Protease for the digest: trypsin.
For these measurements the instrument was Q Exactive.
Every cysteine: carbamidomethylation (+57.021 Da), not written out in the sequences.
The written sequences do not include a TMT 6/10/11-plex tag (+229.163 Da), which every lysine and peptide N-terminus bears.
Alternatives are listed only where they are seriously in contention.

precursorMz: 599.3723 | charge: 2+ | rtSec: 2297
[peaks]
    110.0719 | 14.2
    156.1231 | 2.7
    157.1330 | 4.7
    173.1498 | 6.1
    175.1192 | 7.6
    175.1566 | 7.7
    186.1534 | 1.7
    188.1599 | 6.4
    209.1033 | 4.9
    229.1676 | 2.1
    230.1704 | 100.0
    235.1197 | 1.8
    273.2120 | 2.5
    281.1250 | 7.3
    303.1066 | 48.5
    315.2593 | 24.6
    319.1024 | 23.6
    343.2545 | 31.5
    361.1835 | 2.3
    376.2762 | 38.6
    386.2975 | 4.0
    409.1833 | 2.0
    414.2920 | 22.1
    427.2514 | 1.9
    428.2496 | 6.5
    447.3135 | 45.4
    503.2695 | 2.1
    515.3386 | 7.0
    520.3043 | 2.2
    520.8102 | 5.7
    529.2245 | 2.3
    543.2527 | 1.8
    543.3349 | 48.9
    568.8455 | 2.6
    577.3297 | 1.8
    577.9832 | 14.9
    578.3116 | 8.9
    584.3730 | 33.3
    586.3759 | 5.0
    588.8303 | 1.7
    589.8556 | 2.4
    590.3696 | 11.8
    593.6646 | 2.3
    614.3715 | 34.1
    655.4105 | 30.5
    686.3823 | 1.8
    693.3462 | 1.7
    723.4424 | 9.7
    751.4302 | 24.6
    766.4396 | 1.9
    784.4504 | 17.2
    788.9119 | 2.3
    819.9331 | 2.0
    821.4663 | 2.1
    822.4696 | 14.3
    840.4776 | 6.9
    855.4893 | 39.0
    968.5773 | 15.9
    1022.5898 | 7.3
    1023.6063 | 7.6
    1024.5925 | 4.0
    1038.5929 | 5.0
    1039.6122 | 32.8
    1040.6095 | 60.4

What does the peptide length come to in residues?
Residue count: 7.

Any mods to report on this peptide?
Modifications to report: none.

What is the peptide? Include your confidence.
LAEAHAK (almost certain)

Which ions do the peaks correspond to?
cleaved tag at 230.1704, b3+ at 543.3349, y2+ at 447.3135, y6+ at 855.4893, y1+ at 376.2762, b4+ at 614.3715, y3+ at 584.3730, b1+ at 343.2545, y4+ at 655.4105, b5+ at 751.4302, a1+ at 315.2593, b2+ at 414.2920, y5+ at 784.4504, b6+ at 822.4696, immonium H at 110.0719, prec-H2O++ at 590.3696, a3+ at 515.3386, y6++ at 428.2496, a4+ at 586.3759, int. AH at 209.1033, a2+ at 386.2975, int. AEAH at 409.1833, y5-H2O+ at 766.4396

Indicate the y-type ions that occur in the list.
y1, y2, y3, y4, y5 and y6.

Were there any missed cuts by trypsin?
Count: 0.